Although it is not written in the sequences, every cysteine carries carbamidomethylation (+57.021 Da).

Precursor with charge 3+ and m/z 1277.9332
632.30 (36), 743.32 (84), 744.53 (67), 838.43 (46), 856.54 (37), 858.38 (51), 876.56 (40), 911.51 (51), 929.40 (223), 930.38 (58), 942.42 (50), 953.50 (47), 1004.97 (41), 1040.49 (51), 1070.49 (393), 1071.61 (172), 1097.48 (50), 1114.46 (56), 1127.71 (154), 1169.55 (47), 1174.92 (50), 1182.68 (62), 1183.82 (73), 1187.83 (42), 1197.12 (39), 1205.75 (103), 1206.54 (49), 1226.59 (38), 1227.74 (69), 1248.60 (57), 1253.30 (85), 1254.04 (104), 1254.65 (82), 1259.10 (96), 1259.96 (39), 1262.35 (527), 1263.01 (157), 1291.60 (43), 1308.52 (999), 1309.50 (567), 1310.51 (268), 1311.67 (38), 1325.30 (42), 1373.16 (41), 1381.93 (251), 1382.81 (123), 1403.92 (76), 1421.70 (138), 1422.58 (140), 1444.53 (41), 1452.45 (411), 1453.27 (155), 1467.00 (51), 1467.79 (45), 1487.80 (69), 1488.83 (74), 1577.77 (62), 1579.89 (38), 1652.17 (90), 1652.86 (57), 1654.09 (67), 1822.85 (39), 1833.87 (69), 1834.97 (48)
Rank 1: PSIDDSKPISWAEQVEQVEDGVLPPSSEQYDEEK as its M+1 isotope (high, 85%); alternatively something unlisted (very low, 15%)
Calculated mass: 3829.7694 Da; Bond coverage: 11 of 33; Order not fixed by the main ion series: P1-D5, S6-K7, P8-I9, A12-V18, G21-V22, S26-K34
Fragment assignments: y9 (1114.46), y11 (1308.52), y12 (1421.70), y14 (1577.77), y16^2 (911.51), y29^2 (1652.17), b7 (743.32), b9 (953.50), b10 (1040.49), b11 (1226.59), b19^2 (1070.49), b20^2 (1127.71), b22^2 (1205.75), b23^2 (1262.35), y9-NH3 (1097.48), y11-NH3 (1291.60), b23-H2O^2 (1253.30), y11+i (1309.50), y12+i (1422.58)

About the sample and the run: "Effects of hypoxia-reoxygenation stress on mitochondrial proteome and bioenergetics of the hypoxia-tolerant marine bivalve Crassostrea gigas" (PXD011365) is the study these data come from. In terms of species, the sample is from Magallana gigas. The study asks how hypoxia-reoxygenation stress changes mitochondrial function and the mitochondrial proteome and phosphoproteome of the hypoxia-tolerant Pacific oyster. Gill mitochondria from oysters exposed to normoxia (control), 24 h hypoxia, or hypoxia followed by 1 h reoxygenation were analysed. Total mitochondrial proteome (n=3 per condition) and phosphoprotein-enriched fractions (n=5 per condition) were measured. Conditions of this sample: material: gill mitochondria; extract: phosphoprotein-enriched mitochondrial proteins. Protease for the digest: trypsin. Fragment masses are of low resolution, good to about 0.5 m/z.